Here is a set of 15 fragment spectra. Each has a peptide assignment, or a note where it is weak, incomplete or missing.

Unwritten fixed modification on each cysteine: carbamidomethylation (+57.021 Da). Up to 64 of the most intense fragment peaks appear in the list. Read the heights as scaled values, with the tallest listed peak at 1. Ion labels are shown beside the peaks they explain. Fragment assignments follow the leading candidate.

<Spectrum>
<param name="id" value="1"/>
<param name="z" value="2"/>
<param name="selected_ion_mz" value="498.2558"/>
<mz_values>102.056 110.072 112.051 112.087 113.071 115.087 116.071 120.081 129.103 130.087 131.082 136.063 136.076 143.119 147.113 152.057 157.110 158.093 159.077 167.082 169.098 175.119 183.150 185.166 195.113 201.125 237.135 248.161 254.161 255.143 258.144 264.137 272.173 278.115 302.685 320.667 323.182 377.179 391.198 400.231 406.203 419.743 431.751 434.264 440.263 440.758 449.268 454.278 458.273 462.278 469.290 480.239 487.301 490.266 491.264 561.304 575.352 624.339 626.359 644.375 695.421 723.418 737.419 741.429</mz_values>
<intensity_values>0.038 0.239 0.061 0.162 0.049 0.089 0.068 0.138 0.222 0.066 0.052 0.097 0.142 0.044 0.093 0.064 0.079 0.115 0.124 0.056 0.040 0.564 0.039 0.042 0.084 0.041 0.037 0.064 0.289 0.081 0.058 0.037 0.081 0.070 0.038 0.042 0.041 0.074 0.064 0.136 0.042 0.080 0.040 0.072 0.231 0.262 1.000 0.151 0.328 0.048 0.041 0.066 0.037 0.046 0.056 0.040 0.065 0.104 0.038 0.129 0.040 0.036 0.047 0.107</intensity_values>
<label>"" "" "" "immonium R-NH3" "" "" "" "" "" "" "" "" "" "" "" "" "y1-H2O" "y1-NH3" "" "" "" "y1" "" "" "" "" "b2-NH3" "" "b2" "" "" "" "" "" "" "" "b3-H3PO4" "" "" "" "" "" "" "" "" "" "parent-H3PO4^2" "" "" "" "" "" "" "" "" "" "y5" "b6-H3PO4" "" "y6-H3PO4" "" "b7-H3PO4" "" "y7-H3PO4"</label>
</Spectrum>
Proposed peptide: RPS[Phospho]LSTVR
Match confidence: 75%
Other candidates: RPSLS[Phospho]TVR (10%); RPSLST[Phospho]VR (10%)

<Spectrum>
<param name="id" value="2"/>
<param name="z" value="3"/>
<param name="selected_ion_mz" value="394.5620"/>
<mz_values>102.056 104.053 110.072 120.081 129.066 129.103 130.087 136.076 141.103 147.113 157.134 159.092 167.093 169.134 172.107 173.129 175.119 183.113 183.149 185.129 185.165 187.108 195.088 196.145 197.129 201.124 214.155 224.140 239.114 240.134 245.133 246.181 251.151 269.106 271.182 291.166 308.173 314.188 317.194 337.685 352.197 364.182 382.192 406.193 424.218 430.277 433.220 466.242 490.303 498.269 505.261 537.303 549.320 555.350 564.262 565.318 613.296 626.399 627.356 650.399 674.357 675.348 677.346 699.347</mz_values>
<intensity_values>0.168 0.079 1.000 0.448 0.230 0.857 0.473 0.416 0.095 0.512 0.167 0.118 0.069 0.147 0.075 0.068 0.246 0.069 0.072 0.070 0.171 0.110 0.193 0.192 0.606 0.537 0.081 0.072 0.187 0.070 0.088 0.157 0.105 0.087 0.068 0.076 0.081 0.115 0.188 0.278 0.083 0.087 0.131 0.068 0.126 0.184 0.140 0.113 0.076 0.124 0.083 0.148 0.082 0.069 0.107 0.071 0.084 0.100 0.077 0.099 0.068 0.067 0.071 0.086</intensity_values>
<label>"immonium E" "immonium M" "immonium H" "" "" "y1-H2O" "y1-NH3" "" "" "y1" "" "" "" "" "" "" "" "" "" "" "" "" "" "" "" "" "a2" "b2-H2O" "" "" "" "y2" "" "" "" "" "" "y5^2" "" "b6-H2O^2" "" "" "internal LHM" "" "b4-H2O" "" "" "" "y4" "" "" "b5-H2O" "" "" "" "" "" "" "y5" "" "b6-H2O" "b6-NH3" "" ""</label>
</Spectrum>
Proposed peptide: QIEALHMIVK
Match confidence: 90%
Calculated monoisotopic mass: 1180.6638 Da
Residues whose order the peaks leave open: Q1-L5, M7-I8

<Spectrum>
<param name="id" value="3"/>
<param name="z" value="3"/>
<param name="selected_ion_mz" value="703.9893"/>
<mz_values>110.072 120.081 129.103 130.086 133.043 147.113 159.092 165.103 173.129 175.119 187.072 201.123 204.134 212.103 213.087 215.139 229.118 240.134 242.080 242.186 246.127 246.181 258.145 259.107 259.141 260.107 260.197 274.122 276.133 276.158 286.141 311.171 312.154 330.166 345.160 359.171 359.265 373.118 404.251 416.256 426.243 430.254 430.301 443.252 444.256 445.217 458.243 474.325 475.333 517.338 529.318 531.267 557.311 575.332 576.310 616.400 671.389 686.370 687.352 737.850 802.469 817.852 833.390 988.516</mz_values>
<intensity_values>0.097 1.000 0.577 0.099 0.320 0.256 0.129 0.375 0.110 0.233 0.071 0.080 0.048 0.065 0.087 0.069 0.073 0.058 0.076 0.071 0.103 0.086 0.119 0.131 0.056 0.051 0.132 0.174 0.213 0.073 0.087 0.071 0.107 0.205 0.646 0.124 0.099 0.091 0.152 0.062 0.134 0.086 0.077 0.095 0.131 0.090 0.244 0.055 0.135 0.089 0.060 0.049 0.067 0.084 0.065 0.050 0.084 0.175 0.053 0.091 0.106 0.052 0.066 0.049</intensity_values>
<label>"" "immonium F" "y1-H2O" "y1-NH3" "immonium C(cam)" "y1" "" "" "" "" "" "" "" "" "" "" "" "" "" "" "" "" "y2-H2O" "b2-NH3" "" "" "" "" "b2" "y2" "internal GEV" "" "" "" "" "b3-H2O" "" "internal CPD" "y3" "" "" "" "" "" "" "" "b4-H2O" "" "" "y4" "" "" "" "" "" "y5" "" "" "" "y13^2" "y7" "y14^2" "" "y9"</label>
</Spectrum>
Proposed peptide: FQTVCPDCNGEGEVIKEK
Match confidence: 99%
Calculated monoisotopic mass: 2108.9507 Da
Residues whose order the peaks leave open: F1-Q2, T3-V4, P6-N9, G10-E11, G12-E13

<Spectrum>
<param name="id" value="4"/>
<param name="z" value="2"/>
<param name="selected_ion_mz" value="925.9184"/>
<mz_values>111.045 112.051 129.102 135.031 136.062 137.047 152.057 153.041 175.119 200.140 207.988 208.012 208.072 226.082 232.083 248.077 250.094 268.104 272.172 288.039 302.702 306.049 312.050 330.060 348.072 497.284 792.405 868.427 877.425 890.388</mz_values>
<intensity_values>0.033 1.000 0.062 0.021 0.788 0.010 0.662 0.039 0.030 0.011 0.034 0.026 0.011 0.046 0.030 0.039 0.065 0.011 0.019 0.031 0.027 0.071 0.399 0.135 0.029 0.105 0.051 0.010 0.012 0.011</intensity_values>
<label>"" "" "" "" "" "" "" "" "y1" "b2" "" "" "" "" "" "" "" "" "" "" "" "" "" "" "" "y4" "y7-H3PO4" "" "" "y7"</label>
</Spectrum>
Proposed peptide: AKDGSSGLSSAPES[Phospho]PPQR
Match confidence: 55%
Other candidates: other (45%)

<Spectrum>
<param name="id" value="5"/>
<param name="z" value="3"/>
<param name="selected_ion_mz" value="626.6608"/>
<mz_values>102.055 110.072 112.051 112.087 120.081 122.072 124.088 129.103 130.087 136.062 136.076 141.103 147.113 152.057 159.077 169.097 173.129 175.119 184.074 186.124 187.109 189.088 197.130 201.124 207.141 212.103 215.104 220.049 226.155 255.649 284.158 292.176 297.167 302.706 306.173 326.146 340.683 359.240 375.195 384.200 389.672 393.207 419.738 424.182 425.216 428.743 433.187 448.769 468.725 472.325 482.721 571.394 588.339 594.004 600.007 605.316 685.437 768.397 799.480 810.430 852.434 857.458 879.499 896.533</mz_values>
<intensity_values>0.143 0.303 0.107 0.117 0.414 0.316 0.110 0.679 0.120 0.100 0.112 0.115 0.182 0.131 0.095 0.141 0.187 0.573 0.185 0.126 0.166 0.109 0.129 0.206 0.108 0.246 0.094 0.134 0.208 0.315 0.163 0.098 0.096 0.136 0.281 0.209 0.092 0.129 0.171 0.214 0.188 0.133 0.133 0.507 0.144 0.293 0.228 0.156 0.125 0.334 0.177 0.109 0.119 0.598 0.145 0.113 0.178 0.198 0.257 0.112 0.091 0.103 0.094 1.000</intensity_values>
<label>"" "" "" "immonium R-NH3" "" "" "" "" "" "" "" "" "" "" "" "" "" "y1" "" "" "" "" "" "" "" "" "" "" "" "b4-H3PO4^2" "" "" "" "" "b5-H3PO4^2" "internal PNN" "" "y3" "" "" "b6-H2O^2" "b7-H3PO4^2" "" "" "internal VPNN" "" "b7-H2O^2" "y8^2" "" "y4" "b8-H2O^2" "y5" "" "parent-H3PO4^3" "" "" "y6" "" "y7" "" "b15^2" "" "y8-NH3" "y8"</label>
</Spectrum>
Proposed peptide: RRQS[Phospho]TSSVPNNVIALR
Match confidence: 85%
Other candidates: RRQST[Phospho]SSVPNNVIALR (10%)
Calculated monoisotopic mass: 1876.9633 Da
Residues whose order the peaks leave open: R1-V8, A14-L15

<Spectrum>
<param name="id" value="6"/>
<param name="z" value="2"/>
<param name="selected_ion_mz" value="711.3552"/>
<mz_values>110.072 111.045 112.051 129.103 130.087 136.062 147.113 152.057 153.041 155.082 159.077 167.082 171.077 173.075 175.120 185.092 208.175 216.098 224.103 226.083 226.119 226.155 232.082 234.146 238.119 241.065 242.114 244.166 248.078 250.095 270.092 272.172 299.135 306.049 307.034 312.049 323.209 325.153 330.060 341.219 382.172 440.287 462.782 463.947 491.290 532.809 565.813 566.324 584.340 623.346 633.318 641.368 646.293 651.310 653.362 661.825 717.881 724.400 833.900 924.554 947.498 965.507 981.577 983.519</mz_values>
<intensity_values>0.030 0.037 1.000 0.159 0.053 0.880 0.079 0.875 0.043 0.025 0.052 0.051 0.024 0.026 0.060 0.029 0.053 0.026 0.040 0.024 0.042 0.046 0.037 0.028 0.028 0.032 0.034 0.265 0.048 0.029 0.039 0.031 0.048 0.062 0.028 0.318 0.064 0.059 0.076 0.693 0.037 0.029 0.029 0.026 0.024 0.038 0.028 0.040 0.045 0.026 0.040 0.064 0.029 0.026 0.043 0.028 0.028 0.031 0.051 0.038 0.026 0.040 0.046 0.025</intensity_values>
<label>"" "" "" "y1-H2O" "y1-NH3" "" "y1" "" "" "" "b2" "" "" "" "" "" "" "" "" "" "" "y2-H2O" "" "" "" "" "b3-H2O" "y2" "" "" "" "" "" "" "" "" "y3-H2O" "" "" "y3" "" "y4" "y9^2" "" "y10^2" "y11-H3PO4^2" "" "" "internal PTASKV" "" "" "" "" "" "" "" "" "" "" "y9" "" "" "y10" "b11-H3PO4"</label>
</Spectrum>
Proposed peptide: ASTT[Phospho]GPTASKVPPK
Match confidence: 95%
Calculated monoisotopic mass: 1420.6963 Da
Residues whose order the peaks leave open: A1-S2, T3-T4, P6-K10

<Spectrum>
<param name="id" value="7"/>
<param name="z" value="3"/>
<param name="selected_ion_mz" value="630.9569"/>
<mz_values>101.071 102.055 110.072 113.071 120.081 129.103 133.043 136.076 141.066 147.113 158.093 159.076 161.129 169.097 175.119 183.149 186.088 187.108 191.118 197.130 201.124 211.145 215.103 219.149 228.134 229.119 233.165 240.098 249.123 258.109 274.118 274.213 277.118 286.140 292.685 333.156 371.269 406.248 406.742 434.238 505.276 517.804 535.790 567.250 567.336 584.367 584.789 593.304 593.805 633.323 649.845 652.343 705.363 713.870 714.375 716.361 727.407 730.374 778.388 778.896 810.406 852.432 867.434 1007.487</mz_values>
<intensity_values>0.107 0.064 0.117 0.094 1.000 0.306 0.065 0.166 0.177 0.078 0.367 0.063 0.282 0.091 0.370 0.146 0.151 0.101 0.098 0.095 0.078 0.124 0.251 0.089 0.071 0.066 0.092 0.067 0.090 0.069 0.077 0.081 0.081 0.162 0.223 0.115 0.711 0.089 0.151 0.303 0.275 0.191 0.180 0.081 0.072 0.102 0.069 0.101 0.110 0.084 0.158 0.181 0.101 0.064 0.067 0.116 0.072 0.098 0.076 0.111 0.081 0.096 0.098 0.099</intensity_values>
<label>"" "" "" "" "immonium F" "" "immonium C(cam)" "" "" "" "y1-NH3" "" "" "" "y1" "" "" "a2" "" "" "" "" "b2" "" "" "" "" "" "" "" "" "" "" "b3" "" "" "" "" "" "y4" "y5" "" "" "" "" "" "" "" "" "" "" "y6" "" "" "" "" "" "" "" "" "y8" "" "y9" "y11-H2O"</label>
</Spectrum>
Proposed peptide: VDAFTCATGTGGTFAGTTR
Match confidence: 90%
Calculated monoisotopic mass: 1889.8578 Da
Residues whose order the peaks leave open: V1-D2, F4-T10, G12-T13, G16-T18

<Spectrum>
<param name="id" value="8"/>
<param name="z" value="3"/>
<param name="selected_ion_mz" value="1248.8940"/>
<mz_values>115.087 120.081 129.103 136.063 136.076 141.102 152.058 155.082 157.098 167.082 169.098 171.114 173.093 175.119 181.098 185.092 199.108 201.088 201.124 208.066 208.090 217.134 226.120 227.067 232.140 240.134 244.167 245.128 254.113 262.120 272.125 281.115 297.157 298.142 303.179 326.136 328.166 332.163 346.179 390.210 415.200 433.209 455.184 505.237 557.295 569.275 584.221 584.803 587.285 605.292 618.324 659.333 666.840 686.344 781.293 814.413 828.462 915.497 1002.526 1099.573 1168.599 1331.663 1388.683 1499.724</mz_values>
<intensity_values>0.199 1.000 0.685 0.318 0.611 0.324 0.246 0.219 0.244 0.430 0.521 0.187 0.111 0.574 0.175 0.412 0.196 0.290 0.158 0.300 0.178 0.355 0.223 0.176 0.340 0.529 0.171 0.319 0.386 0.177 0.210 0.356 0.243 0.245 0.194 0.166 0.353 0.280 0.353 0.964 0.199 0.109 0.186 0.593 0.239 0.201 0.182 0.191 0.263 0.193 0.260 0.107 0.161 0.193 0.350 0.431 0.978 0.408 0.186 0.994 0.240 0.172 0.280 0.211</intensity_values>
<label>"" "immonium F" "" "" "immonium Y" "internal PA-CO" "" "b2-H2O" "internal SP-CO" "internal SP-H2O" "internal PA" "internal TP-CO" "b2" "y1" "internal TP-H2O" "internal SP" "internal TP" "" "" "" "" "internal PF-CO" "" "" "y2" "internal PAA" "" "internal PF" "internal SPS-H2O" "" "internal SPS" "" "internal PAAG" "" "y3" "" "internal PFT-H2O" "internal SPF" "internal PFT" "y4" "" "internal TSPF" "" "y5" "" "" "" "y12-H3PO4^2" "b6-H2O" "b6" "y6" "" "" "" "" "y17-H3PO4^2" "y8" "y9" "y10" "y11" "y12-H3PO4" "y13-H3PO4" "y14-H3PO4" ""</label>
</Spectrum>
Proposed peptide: ATSPFTPTSPFSYGGYSPSSPAAGYS[Phospho]PSSPLLDSAGR
Match confidence: 90%
Calculated monoisotopic mass: 3743.6669 Da
Residues whose order the peaks leave open: A1-T2, S3-T6, P7-S26, P30-L31

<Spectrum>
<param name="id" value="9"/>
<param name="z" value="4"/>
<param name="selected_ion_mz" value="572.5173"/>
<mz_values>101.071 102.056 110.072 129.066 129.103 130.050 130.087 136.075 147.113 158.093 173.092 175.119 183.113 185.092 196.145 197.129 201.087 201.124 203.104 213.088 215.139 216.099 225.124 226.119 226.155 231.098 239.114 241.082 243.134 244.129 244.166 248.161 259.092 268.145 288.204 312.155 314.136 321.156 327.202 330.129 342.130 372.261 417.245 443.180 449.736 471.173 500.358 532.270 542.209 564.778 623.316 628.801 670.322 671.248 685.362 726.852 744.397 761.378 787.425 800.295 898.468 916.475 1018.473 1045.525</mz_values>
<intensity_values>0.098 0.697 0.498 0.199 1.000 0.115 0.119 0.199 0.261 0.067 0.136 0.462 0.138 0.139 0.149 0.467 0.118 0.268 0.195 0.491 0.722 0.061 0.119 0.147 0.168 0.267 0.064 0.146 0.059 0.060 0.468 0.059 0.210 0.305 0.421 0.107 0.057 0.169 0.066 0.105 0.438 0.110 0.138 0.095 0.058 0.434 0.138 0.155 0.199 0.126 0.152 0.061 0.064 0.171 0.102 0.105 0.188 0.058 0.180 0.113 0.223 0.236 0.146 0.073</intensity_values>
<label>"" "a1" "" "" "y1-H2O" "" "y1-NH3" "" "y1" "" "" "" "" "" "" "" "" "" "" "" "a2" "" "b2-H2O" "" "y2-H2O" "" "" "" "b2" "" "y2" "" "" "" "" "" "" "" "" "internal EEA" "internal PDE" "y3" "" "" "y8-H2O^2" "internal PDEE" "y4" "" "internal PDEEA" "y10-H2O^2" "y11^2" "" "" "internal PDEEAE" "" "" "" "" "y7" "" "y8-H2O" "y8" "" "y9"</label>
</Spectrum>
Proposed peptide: EIPDEEAEEVTEEGDDKKPK
Match confidence: 90%
Calculated monoisotopic mass: 2286.0387 Da
Residues whose order the peaks leave open: E1-I2, P3-E9, V10-T11, G14-D16

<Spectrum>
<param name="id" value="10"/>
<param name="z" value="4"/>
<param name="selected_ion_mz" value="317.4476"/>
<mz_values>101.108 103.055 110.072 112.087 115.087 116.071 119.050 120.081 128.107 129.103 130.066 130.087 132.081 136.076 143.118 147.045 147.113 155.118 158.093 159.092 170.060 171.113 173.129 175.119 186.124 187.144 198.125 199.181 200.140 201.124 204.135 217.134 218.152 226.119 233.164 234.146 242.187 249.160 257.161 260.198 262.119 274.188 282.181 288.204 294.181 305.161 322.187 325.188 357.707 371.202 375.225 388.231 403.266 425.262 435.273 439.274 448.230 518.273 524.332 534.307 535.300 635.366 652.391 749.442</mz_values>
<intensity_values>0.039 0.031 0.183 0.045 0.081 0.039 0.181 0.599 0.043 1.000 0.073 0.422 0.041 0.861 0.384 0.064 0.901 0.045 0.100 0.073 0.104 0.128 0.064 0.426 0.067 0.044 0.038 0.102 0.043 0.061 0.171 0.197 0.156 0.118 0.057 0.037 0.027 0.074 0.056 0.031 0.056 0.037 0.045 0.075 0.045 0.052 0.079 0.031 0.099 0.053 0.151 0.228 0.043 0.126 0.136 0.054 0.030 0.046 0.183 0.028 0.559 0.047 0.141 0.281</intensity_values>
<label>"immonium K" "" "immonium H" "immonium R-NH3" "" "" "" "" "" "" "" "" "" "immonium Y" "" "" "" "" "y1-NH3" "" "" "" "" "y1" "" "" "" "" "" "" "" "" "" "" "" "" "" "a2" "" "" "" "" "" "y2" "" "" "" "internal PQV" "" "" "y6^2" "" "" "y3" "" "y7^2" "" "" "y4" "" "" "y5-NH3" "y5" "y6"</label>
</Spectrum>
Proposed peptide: YLIKPQVHLR
Match confidence: 99%
Calculated monoisotopic mass: 1265.7608 Da
Residues whose order the peaks leave open: Y1-I3

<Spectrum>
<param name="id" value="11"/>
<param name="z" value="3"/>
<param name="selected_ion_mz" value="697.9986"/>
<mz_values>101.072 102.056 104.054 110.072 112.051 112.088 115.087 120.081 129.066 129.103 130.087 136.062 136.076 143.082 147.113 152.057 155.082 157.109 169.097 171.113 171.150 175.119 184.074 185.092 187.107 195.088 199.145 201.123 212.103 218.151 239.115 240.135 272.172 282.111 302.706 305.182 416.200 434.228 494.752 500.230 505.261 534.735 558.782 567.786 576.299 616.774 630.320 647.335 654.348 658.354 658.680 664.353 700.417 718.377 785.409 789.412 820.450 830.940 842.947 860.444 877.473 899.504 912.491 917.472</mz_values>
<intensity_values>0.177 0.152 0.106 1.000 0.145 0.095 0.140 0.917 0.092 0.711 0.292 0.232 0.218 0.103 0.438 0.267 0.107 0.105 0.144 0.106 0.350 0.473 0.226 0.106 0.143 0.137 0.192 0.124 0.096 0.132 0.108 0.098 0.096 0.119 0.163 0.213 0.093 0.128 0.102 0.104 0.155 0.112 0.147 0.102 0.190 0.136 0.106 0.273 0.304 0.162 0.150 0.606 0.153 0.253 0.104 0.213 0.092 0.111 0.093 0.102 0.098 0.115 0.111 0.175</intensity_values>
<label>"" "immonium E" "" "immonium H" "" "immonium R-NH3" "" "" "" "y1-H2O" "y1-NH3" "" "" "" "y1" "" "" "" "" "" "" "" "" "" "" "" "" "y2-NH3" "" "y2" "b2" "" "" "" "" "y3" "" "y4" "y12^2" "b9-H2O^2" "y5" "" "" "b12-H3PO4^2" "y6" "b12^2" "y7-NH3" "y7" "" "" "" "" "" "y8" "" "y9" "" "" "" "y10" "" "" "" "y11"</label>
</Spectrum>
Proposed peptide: HTSRPSLAS[Phospho]SAGAAAAAAESAK
Match confidence: 30%
Other candidates: HTSRPS[Phospho]LASSAGAAAAAAESAK (25%); HTS[Phospho]RPSLASSAGAAAAAAESAK (20%); HTSRPSLASS[Phospho]AGAAAAAAESAK (15%)

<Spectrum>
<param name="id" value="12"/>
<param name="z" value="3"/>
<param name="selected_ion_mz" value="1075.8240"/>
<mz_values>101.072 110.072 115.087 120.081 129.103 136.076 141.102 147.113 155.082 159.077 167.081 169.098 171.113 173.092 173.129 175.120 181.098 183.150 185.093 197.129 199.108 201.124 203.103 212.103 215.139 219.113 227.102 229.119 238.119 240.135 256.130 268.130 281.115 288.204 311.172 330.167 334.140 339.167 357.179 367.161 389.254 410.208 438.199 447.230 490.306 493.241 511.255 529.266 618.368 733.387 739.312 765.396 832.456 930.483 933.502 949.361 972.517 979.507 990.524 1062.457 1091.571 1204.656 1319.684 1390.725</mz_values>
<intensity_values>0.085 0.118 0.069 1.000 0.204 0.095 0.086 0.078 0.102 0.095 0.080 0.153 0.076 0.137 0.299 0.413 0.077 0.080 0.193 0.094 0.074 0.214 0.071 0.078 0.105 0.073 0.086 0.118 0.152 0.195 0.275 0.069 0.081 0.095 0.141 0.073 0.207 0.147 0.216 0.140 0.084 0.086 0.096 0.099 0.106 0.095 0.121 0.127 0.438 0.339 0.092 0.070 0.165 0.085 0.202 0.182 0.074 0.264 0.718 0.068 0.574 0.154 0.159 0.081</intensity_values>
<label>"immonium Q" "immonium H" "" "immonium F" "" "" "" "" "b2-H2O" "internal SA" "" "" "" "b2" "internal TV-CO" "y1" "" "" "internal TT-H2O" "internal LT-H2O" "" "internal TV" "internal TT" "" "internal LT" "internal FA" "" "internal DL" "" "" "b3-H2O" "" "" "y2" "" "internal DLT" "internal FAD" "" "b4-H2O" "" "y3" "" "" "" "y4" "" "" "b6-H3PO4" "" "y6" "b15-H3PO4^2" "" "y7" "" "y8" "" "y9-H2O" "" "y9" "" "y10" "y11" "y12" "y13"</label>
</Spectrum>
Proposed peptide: ATTTAT[Phospho]PPHNDSADDLFADLTGTVDQTTIR
Match confidence: 80%
Other candidates: ATTTATPPHNDS[Phospho]ADDLFADLTGTVDQTTIR (10%)

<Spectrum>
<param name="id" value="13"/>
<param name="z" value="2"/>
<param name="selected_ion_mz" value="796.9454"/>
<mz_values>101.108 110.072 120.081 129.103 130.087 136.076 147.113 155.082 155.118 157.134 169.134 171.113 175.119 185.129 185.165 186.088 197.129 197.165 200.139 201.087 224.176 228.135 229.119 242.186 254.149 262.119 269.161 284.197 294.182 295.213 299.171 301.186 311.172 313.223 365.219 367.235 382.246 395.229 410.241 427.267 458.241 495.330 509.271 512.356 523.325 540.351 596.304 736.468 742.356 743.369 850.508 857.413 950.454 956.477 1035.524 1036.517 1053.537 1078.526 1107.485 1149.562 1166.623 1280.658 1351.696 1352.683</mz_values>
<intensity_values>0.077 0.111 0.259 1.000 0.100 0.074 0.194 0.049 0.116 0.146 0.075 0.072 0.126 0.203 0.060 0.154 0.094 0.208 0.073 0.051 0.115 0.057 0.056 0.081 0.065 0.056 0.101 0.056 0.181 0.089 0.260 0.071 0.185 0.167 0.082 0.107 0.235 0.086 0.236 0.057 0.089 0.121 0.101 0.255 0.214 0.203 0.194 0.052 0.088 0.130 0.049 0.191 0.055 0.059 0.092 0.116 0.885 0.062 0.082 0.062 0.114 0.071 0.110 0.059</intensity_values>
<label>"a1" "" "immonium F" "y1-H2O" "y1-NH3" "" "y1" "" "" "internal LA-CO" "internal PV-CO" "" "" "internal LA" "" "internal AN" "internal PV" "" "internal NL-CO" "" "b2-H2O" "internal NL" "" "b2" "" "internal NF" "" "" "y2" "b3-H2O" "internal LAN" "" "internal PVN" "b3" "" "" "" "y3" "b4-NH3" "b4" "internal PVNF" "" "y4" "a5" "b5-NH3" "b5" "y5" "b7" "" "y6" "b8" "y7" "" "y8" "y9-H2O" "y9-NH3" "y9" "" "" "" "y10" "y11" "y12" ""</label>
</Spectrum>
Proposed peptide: KLANLPVNFSNTFK
Match confidence: 99%
Calculated monoisotopic mass: 1591.8722 Da
Residues whose order the peaks leave open: K1-L2

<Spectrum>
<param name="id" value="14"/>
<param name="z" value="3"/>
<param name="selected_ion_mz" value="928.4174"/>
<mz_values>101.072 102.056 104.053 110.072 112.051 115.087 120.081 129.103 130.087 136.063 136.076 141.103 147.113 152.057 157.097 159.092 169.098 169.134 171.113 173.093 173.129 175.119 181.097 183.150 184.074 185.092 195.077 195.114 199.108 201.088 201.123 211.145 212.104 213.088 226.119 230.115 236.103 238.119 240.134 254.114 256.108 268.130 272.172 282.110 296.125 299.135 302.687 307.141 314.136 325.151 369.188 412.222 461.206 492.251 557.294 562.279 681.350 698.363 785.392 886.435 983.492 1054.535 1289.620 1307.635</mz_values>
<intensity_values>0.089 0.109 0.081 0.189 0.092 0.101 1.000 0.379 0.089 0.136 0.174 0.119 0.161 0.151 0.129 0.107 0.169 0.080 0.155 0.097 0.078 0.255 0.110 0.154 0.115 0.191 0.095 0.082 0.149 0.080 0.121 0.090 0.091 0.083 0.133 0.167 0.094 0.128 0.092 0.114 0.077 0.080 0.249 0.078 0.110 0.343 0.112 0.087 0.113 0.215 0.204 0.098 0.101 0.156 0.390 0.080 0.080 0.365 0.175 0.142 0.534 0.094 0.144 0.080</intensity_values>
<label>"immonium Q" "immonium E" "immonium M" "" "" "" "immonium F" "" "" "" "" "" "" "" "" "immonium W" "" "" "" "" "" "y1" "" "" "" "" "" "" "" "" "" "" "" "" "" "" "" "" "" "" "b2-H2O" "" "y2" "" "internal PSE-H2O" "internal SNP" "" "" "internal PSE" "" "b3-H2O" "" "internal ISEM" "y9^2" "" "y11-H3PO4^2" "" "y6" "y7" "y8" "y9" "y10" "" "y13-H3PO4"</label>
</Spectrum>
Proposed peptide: WSLISEMPSEFAPSS[Phospho]APTSPQSNPR
Match confidence: 35%
Other candidates: WSLISEMPSEFAPS[Phospho]SAPTSPQSNPR (20%); WS[Phospho]LISEMPSEFAPSSAPTSPQSNPR (20%); WSLIS[Phospho]EMPSEFAPSSAPTSPQSNPR (10%); other (15%)

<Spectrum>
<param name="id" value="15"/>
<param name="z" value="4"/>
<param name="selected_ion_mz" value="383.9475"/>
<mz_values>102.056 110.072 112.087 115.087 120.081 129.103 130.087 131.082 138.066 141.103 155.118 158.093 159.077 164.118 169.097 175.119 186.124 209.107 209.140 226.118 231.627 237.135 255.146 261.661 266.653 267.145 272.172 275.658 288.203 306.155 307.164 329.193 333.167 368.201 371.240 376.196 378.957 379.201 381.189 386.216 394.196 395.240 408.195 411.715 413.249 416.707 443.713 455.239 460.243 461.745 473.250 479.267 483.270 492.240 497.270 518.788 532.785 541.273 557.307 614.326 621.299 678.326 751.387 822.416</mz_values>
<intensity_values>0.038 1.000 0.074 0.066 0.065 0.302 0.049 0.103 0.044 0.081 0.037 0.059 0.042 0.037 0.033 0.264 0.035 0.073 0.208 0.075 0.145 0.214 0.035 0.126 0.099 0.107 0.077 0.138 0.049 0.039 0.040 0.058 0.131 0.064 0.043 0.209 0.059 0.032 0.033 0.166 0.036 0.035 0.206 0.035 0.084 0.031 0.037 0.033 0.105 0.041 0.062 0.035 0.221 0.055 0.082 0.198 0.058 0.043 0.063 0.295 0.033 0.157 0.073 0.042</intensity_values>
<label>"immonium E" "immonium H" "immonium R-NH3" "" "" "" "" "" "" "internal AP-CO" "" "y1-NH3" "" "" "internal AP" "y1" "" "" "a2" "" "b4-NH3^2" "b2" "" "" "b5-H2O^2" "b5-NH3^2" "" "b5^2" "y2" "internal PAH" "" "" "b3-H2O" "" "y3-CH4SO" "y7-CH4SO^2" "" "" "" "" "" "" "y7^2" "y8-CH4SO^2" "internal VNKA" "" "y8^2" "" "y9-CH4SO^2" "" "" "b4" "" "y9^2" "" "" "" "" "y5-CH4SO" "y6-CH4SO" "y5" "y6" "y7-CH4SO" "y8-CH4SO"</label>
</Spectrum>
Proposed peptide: HVNKAPAHGGEM[Oxidation]LR
Match confidence: 99%
Calculated monoisotopic mass: 1531.7678 Da
Residues whose order the peaks leave open: H1-V2, N3-K4, G10-M12

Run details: The origin of the sample is Neurospora crassa. The proteins were cleaved with trypsin. The data come from Q Exactive.